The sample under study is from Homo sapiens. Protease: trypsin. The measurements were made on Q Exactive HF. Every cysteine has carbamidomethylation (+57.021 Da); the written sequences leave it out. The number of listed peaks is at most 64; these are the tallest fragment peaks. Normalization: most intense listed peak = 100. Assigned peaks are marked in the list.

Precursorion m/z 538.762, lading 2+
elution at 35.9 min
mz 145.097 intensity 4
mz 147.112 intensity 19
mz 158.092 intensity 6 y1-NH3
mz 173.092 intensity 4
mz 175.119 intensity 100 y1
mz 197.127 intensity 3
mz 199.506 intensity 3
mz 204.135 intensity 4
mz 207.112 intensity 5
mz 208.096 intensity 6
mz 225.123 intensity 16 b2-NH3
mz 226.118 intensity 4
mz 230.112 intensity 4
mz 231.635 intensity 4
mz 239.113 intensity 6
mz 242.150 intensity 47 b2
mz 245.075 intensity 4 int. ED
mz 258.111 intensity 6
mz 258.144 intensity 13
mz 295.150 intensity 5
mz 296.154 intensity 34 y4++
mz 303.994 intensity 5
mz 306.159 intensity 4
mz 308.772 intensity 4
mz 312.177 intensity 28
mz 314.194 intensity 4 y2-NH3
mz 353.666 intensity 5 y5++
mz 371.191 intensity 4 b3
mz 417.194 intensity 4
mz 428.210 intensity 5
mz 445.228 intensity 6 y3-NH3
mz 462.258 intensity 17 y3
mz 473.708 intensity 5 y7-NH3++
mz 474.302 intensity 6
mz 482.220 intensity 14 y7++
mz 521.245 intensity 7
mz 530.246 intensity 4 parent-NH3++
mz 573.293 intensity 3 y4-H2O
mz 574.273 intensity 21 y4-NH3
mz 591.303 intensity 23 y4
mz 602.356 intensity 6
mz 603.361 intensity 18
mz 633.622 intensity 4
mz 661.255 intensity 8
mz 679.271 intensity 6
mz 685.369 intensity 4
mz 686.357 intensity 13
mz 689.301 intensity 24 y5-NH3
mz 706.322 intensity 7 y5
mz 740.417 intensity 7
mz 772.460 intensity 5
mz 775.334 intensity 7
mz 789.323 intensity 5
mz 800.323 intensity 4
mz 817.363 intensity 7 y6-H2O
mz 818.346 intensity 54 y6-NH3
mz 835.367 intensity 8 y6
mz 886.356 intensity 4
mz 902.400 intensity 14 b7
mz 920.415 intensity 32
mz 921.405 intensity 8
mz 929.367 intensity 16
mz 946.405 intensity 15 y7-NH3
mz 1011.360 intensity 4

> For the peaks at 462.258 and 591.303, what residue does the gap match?
The difference is 129.045, which corresponds to glutamate (E), residue mass 129.043.

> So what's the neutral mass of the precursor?
1075.509 Da, found by subtracting 1.00728 from the m/z and multiplying the difference by 2.

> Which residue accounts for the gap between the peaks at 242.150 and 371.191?
gap=129.041; residue=glutamate (E); residue mass=129.043

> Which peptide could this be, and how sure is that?
1. LQEDEMRR, probability 0.99

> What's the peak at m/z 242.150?
The m/z 242.150 peak is b2, meaning the first 2 residues (LQ), charge 1+.

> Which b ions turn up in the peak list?
b2, b3 and b7.

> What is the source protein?
UBX domain-containing protein 1 (UBXN1, Q04323), residues 138 to 145.

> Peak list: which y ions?
y1, y3, y4, y5, y6 and y7.